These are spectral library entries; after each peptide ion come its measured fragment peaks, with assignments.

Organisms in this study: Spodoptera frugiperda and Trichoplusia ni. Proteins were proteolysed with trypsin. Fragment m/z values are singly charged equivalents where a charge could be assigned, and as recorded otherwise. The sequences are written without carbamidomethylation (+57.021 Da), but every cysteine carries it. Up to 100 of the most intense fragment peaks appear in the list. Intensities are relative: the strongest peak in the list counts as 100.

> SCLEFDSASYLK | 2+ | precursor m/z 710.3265
mz:120.0807 int:2.8 <F immonium>, mz:125.0947 int:1.2, mz:129.1019 int:4.1 <y1-H2O+>, mz:130.0861 int:2.8 <y1-NH3+>, mz:131.0816 int:4.1, mz:136.0763 int:3.6 <Y immonium>, mz:136.3766 int:1.4, mz:147.1129 int:9.3 <y1+>,
mz:153.0733 int:1.6, mz:157.0608 int:2.9, mz:173.5772 int:1.6, mz:175.1189 int:2.7, mz:178.2352 int:10.4, mz:196.0065 int:3.0, mz:201.1233 int:2.2, mz:213.0327 int:25.5,
mz:215.1379 int:4.0 <int LE-CO>, mz:220.0746 int:23.5 <a2+>, mz:243.1342 int:12.7 <int LE>, mz:245.1305 int:2.5, mz:246.1286 int:9.4 <int CL-CO>, mz:248.0701 int:100.0 <b2+>, mz:249.1588 int:2.0, mz:252.1318 int:2.5,
mz:260.1981 int:13.8 <y2+>, mz:270.1446 int:29.0, mz:274.1232 int:3.5 <int CL>, mz:299.4571 int:1.6, mz:304.1339 int:2.1, mz:350.1221 int:2.0, mz:354.7578 int:2.1, mz:361.1542 int:22.3 <b3+>,
mz:371.5426 int:2.1, mz:374.1317 int:2.3, mz:391.1623 int:2.4, mz:403.1622 int:7.2 <int CLE>, mz:423.2605 int:12.7 <y3+>, mz:490.1967 int:8.4 <b4+>, mz:506.1919 int:2.8, mz:510.2940 int:25.6 <y4+>,
mz:524.1976 int:2.5, mz:581.3322 int:2.7 <y5+>, mz:637.2697 int:2.5 <b5+>, mz:646.2900 int:2.8, mz:668.3627 int:30.4 <y6+>, mz:693.3387 int:2.6, mz:782.2978 int:2.6, mz:783.3897 int:37.4 <y7+>,
mz:816.4020 int:2.9, mz:817.4043 int:10.7, mz:930.4582 int:89.8 <y8+>, mz:934.4918 int:3.5, mz:1033.5468 int:2.9, mz:1041.4875 int:21.1 <y9-H2O+>, mz:1059.5020 int:95.0 <y9+>, mz:1172.5844 int:94.4 <y10+>,
mz:1233.6201 int:3.0
Confidence: confident, 99%